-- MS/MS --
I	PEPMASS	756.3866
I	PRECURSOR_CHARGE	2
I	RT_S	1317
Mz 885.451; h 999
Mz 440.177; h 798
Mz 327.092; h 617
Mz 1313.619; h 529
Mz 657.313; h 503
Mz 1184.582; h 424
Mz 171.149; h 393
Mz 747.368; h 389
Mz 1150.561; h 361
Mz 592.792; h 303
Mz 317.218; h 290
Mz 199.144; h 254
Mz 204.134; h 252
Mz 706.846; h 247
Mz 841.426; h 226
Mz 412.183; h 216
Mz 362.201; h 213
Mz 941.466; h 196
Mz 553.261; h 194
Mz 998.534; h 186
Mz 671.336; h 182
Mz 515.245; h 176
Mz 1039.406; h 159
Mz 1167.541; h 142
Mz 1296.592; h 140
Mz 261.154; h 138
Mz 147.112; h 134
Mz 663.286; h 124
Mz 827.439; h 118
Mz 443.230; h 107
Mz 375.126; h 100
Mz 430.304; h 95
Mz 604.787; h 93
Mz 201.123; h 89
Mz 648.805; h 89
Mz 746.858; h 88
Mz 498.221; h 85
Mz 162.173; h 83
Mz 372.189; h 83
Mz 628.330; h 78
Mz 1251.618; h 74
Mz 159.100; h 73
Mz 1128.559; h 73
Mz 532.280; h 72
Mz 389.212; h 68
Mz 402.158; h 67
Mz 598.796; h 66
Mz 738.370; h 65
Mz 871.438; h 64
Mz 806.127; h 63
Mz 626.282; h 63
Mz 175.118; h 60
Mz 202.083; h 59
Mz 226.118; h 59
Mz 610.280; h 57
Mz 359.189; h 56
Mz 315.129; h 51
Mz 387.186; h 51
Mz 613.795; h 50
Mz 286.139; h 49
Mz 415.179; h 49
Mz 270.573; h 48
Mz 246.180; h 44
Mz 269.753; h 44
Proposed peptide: VVEGWNRPPDTNK
ID confidence: confident
Modifications: none; Theoretical neutral mass: 1510.7528 Da; Intensity explained: 45%; Bonds covered: 9 of 12; Precursor neutral mass: 1510.759 Da; Order taken from the database: G4-W5, P8-D10
Peak labels:
147.11: y1
171.15: a2
199.14: b2
261.15: y2
286.14: int VEG
362.20: y3
592.79: y10(2+)
648.81: y11-NH3(2+)
657.31: y11(2+)
671.34: y6
706.85: y12(2+)
747.37: precursor-H2O(2+)
827.44: y7
841.43: b7
941.47: y8
1150.56: b10
1167.54: y10-NH3
1184.58: y10
1251.62: b11
1296.59: y11-NH3
1313.62: y11

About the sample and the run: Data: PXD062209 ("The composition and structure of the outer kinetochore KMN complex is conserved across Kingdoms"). Taxonomy: Arabidopsis thaliana. Arabidopsis cell cultures expressing GSrhino-tagged baits; GSrhino affinity pull-down, on-bead tryptic digestion; LC-MS/MS on Q Exactive; NSAF-based filtering against a control AP-MS dataset. Experimental condition: material: cell suspension culture; extract: GSrhino affinity purification, on-bead digest. Digestion enzyme: trypsin. Data acquired on Q Exactive.